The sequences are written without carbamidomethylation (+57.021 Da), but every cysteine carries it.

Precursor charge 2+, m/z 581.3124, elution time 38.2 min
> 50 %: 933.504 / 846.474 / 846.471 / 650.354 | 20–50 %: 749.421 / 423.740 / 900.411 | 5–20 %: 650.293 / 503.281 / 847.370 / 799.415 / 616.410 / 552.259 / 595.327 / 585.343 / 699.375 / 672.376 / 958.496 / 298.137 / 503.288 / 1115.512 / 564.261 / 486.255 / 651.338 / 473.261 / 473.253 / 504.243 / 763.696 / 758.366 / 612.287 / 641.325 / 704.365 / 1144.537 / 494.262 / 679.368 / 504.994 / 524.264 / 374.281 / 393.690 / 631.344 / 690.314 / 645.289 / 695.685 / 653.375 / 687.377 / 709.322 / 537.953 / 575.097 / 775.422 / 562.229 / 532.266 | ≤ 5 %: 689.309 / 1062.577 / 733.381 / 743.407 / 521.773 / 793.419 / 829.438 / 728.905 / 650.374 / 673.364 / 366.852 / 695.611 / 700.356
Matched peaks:
- b3-H2O, 298.137
- y7^2+, 423.740
- y4-NH3, 486.255
- b5-H2O, 494.262
- y4, 503.281
- internal-FQID, 504.243
- internal-PVFQI, 585.343
- b6-H2O, 641.325
- y5, 650.354
- y6, 749.421
- y7-NH3, 829.438
- y7, 846.471
- y8, 933.504
Candidates:
1) EVSPVFQIDK 99%
PTMs: none; Molecular formula: C53H84N12O17; Share of listed intensity explained: 44%; Bonds covered: 5 of 9; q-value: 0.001; Stretches of unproven order: E1-V2, Q7-K10

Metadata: Organism: Chryseobacterium nematophagum. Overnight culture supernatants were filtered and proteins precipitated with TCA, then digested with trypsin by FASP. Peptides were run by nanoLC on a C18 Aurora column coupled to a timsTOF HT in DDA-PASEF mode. Recorded for this sample: material: culture supernatant (secreted proteins); genotype: wild type; time: overnight culture; extract: TCA precipitation. Protease for the digest: trypsin. Measurements were performed with timsTOF HT as the instrument.